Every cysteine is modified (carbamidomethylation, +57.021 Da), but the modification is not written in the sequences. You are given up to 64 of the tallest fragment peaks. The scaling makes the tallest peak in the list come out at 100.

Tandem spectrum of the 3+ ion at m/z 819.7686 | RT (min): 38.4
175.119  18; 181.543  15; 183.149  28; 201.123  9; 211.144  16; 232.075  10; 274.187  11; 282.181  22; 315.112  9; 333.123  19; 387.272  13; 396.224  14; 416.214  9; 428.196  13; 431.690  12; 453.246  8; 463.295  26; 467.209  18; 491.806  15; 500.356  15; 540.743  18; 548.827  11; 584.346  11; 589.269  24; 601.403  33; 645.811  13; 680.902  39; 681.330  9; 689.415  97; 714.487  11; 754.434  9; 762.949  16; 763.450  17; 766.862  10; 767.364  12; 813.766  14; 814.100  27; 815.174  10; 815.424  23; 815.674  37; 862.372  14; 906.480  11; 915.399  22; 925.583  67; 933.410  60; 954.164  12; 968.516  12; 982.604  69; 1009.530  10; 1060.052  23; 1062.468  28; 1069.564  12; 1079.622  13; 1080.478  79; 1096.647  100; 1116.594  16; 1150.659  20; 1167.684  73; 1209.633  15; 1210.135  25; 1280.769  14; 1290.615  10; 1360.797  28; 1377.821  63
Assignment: CATLSQSGGAFPIANGPNLTLLVR
Reliability: near certain
Formula: C107H177N31O33S
Monoisotopic mass: 2456.2846 Da
Share of listed intensity explained: 78%
Bonds covered: 16 of 23
Protein's organism: Homo sapiens
Measured neutral mass: 2456.284 Da
Stretches of unproven order: C1-A2, L4-G9, P17-N18
Peak labels:
* 175.119 = y1
* 183.149 = int(PI-CO)
* 201.123 = int(LS)
* 211.144 = int(PI)
* 232.075 = b2
* 274.187 = y2
* 282.181 = int(PIA)
* 315.112 = b3-H2O
* 333.123 = b3
* 387.272 = y3
* 396.224 = int(PIAN)
* 416.214 = int(LSQS)
* 428.196 = b4-H2O
* 453.246 = int(PIANG)
* 463.295 = y8²⁺
* 491.806 = y9²⁺
* 500.356 = y4
* 548.827 = y10²⁺
* 584.346 = y11²⁺
* 601.403 = y5
* 680.902 = y13-NH3²⁺
* 689.415 = y13²⁺
* 714.487 = y6
* 754.434 = y14-NH3²⁺
* 762.949 = y14²⁺
* 763.450 = y14²⁺ isotope
* 813.766 = precursor-H2O³⁺
* 814.100 = precursor-NH3³⁺
* 862.372 = b9
* 915.399 = b10-H2O
* 925.583 = y8
* 933.410 = b10
* 982.604 = y9
* 1062.468 = b11-H2O
* 1079.622 = y10-NH3
* 1080.478 = b11
* 1096.647 = y10
* 1150.659 = y11-NH3
* 1167.684 = y11
* 1280.769 = y12
* 1290.615 = b13
* 1360.797 = y13-NH3
* 1377.821 = y13

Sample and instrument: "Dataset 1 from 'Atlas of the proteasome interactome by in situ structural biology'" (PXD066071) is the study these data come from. The sample was prepared from Homo sapiens. In situ photo-crosslinking (SDA, UV) of HCT116 cells with a tagged proteasome subunit, followed by pull-down and crosslinking mass spectrometry to map proteasome interactions. These runs are size-exclusion fractions of enriched crosslinked peptides from the 26S proteasome, measured with a BoxCar method. Sample conditions: treatment: in situ SDA crosslinking with UV; fraction: SEC fraction 5. Proteolytic enzyme: trypsin. The instrument used was Orbitrap Eclipse.